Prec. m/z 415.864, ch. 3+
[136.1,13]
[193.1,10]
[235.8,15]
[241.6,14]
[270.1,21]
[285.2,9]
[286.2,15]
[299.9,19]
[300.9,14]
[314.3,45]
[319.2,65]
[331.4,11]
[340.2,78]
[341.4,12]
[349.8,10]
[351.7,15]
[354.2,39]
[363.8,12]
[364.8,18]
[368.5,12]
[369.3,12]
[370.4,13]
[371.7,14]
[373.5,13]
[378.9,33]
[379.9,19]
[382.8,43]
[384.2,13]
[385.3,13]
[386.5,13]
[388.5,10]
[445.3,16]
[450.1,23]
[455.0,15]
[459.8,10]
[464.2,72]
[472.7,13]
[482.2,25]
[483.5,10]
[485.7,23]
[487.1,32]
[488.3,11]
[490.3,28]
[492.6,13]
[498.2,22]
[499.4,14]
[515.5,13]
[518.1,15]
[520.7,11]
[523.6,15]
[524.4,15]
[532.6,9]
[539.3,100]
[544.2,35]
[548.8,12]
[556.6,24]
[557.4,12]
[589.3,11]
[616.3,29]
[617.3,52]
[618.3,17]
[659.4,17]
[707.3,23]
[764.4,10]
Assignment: RLGC(cam)GYGYGSR (99%)
PTMs: carbamidomethylation on C4 | Elemental formula: C52H80N18O16S | Cleavages seen: 5 of 10 | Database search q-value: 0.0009 | Residues the ladder does not order: R1-C4, G9-R11
What each peak is: Y immonium (136.1); y5²⁺ or b2 (270.1); y3 (319.2); y6²⁺ (351.7); b6²⁺ (354.2); b7²⁺ (382.8); b8²⁺ (464.2); y4 (482.2); b4 (487.1); y5 (539.3); b5 (544.2); b6 (707.3); b7 (764.4)

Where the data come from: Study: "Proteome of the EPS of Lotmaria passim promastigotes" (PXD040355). Sample details: organism: Lotmaria passim; material: extracellular polymeric substances with extracellular vesicles from promastigotes; time: late-log phase; extract: 100,000 x g ultracentrifugation pellet, in-gel trypsin digest. Digestion was done with trypsin. Data were collected with CID fragmentation on LTQ Orbitrap Velos. Fragment tolerance: 0.5 m/z.